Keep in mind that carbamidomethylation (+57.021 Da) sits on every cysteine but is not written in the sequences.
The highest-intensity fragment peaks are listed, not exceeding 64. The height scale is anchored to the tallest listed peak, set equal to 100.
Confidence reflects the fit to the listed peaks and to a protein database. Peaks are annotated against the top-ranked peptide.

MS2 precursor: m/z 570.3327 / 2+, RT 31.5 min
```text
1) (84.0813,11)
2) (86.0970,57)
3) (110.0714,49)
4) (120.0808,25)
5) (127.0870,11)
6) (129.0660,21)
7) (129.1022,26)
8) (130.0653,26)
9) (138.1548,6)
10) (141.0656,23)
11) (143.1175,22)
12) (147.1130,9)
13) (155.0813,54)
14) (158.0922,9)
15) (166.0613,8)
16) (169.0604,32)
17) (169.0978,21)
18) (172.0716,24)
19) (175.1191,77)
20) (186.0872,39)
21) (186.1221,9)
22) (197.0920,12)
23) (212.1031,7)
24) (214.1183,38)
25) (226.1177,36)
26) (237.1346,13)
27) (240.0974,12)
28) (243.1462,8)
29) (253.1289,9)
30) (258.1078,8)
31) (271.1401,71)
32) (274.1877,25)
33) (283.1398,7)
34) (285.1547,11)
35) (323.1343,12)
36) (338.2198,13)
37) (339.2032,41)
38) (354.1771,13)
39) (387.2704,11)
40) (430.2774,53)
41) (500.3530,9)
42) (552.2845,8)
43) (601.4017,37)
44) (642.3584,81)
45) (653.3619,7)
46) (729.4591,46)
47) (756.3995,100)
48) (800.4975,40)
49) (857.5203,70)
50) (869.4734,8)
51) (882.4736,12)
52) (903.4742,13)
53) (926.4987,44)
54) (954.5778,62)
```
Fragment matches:
175.1191	y1
274.1877	y2
387.2704	y3
500.3530	y4
601.4017	y5
729.4591	y6
800.4975	y7
857.5203	y8
954.5778	y9
186.0872	b2
283.1398	b3
169.0604	b2-NH3
323.1343	b4-NH3
158.0922	a2
226.1177	int(PGA)
354.1771	int(PGAQ)
86.0970	immonium L/I
Top candidate: ANPGAQTLIVR 99%
Theoretical neutral mass: 1138.6459 Da | Precursor mass error: +4.4 ppm | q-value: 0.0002 | Observed mass: 1138.651 Da | Stretches of unproven order: A1-N2

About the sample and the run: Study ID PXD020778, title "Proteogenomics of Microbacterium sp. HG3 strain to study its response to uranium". Organism: Microbacterium sp. Sample conditions: strain: HG3. Peptides were generated by digestion with trypsin. Instrument for these spectra: Q Exactive HF.